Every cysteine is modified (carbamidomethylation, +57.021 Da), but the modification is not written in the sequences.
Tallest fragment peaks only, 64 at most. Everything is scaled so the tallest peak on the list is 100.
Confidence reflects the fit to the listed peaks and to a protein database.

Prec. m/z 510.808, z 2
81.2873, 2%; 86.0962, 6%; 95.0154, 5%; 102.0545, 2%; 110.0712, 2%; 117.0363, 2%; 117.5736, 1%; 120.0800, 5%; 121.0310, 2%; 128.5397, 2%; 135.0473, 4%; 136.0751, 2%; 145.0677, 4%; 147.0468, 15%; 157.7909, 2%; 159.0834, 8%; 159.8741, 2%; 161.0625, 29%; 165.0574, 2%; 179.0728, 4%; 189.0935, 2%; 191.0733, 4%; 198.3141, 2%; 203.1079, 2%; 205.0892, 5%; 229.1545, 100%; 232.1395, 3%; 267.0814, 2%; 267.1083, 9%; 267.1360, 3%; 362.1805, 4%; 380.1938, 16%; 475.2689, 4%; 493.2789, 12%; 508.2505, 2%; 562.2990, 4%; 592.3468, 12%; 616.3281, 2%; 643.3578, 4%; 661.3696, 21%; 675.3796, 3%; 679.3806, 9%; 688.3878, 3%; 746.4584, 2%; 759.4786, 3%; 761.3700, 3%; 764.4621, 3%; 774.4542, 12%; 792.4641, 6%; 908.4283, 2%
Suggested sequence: EHLLVSIPL
Probability: 99%
Next best: none close
Modifications: none
Calculated mass: 1019.6015 Da
Explained intensity: 60%
Cleavages seen: 6 of 8
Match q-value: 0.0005
Protein: Exportin-2 (CSE1L, P55060)
Protein positions: 498-506
Cleavage: one end was not made by the enzyme
Residues whose order the peaks leave open: E1-H2, P8-L9
Interpreted peaks: imm(L/I) 86.0962, a(1) 102.0545, imm(H) 110.0712, y(2) 229.1545, b(2) 267.1083, b(3)-18 362.1805, b(3) 380.1938, b(4)-18 475.2689, b(4) 493.2789, b(5) 592.3468, b(6)-18 661.3696, b(6) 679.3806, b(7)-18 774.4542, b(7) 792.4641

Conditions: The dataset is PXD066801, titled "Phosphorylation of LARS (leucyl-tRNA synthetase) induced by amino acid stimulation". In terms of species, the sample is from Homo sapiens. Conditions of this sample: strain: HEK293T; material: cells; genotype: overexpression of FLAG-tagged LARS; extract: anti-FLAG affinity purification, in-gel digest of LARS band. Peptides were produced with trypsin as the protease. Recorded on Orbitrap Eclipse.